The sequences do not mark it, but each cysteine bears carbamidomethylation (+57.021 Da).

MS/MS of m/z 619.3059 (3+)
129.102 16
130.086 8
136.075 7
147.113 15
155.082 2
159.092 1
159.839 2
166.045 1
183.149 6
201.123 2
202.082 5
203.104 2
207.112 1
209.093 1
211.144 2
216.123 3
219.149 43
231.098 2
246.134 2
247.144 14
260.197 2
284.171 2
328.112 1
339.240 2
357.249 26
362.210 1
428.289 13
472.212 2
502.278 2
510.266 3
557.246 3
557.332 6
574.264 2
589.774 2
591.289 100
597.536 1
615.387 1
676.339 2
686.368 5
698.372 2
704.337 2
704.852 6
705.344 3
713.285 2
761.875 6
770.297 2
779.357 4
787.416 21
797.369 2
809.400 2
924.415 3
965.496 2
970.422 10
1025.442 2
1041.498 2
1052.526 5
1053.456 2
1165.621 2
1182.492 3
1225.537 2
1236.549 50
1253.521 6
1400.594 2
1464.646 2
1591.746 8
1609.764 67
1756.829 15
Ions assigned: none
Suggested sequence: unassigned

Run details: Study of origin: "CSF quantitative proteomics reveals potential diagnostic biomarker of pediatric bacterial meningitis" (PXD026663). Species sampled: Homo sapiens. Label-free proteomics of cerebrospinal fluid from children with bacterial meningitis, viral meningitis and non-infected hospital controls. The aim is to find proteins that distinguish bacterial meningitis from the other groups as diagnostic biomarkers. Recorded for this sample: material: cerebrospinal fluid. The protease used was trypsin. Measured on Q Exactive. Processing: isotope clusters collapsed and converted to charge 1; other peaks left as measured.